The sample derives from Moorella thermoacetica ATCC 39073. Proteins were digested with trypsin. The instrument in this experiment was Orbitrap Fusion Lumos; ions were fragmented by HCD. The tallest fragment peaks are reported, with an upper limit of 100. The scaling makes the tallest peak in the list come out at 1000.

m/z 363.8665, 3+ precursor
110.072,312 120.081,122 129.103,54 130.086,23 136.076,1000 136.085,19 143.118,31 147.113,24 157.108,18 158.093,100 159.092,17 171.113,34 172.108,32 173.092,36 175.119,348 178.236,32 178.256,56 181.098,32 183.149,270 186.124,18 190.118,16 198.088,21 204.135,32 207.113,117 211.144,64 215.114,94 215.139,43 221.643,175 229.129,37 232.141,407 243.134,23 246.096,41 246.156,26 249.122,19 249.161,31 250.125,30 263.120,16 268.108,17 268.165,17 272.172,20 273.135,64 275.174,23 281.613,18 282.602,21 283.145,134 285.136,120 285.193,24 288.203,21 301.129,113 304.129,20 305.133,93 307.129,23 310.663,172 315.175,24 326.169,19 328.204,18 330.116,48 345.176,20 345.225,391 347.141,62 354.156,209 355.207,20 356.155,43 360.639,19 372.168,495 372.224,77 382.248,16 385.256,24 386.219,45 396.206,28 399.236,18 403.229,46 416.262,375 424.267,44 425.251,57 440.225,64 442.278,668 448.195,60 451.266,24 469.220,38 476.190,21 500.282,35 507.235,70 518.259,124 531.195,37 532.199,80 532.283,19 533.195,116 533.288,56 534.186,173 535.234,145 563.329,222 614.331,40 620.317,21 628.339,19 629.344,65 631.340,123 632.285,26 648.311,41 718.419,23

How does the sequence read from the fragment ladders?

For precursor m/z 363.8665 and charge 3+: neutral mass 1088.578 Da.

y ions in order from the C-terminus, measured from water plus a proton (19.018):
y1 175.119: +156.101 = R
y2 232.141: +57.022 = G
y3 345.225: +113.084 = L/I
y4 442.278: +97.053 = P
y6 718.419: +276.141 = a gap that could be L/I + Y
End of the y ladder to MH+: 371.17 = a gap, not read here

b ions read from the N-terminal end; the starting point is a proton (1.007):
b ion 372.168: +371.161 = a gap, not read here
b ion 535.234: +163.066 = Y
b ion 648.311: +113.077 = L/I

That gives [371.161]YLPLGR; these steps do not settle the rest. Read L as L or I.

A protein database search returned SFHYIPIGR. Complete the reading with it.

The gap of 371.161 is SFH, calculated 371.159.
Peptide mass: 1088.577 Da (calculated).

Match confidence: high
Fragment ions: H immonium (110.072), F immonium (120.081), Y immonium (136.076), internal IG-CO (143.118), y1-H2O (157.108), y1-NH3 (158.093), internal IG (171.113), y1 (175.119), internal IP-CO (183.149), a2 (207.113), internal IP (211.144), y2-NH3 (215.114), y4++ (221.643), y2 (232.141), internal PIG (268.165), internal HY-CO (273.135), internal FH (285.136), internal HY (301.129), y3 (345.225), b3-H2O (354.156), b3 (372.168), y4-H2O (424.267), y4-NH3 (425.251), y4 (442.278), internal FHY (448.195), a4 (507.235), b4 (535.234), a5 (620.317), b5 (648.311), y6 (718.419)